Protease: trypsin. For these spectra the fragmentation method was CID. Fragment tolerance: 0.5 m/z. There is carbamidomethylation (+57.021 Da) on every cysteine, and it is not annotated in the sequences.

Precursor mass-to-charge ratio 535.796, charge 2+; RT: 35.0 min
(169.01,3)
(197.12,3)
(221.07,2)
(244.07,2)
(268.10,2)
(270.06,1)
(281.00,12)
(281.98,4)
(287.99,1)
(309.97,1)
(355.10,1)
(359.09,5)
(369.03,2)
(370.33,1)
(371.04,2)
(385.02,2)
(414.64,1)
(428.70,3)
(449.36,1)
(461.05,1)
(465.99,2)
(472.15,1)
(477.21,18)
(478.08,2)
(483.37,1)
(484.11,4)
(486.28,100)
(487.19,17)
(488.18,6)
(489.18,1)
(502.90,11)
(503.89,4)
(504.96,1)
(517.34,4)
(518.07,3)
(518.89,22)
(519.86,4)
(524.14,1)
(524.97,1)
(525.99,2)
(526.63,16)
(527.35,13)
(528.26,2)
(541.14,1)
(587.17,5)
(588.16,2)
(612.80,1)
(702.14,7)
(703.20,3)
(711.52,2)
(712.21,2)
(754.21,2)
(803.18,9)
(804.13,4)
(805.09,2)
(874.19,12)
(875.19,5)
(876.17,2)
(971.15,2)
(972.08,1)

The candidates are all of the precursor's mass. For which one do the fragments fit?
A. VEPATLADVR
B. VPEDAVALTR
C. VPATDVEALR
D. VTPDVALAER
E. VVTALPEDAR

C, i.e. VPATDVEALR. Matched b and y ions per candidate: 2 for A, 4 for B, 14 for C, 3 for D and 5 for E.

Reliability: secure, 99%
Marked peaks: a2 169.01, b2 197.12, y3 359.09, b5-H2O 465.99, y9-H2O 2+ 477.21, b5 484.11, y9 2+ 486.28, precursor-H2O 2+ 526.63, y5 587.17, y5 M+1 588.16, y6 702.14, y6 M+1 703.20, y7 803.18, y7 M+1 804.13, y8 874.19, y8 M+1 875.19